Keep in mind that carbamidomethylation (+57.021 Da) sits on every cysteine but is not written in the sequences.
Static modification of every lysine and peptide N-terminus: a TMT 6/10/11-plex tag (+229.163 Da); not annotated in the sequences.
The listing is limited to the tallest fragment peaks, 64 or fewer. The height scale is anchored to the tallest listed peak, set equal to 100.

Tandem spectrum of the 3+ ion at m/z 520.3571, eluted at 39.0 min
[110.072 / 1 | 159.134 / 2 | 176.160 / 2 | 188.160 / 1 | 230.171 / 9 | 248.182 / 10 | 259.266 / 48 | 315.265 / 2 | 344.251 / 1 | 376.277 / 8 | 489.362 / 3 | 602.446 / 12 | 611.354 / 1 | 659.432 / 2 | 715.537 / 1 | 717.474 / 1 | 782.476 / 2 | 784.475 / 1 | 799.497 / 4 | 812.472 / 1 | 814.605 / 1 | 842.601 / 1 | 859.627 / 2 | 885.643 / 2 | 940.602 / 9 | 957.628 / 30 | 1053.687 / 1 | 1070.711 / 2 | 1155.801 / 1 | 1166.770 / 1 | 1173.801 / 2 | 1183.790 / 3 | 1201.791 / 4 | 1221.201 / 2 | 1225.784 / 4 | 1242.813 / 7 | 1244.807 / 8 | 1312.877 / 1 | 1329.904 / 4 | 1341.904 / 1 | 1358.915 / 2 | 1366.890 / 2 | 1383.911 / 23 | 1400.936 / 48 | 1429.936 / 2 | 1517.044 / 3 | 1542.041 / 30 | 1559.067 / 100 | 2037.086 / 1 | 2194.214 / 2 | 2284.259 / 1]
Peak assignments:
376.28 y1
489.36 y2
602.45 y3
717.47 y4
1173.80 y6
842.60 b3
957.63 b4
1070.71 b5
1183.79 b6
1155.80 y6-H2O
940.60 b4-NH3
1053.69 b5-NH3
1166.77 b6-NH3
715.54 a2
814.61 a3
1559.07 precursor
230.17 cleaved tag
Candidates:
- RKVDIIK (very high)
Monoisotopic mass: 1558.0539 Da | Matched intensity: 45% | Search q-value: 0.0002 | Protein: Uncharacterized protein YhbB (yhbB, O31589) | Protein's organism: Bacillus subtilis | Neutral mass: 1558.049 Da | Order taken from the database: K2-V3

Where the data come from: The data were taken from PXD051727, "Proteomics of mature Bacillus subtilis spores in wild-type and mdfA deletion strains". Origin (species): Bacillus subtilis PY79. Recorded for this sample: strain: PY79; material: mature spores; extract: high pH reversed-phase peptide fraction; fraction: 7. For digestion, trypsin was used. Instrument for these spectra: Orbitrap Fusion.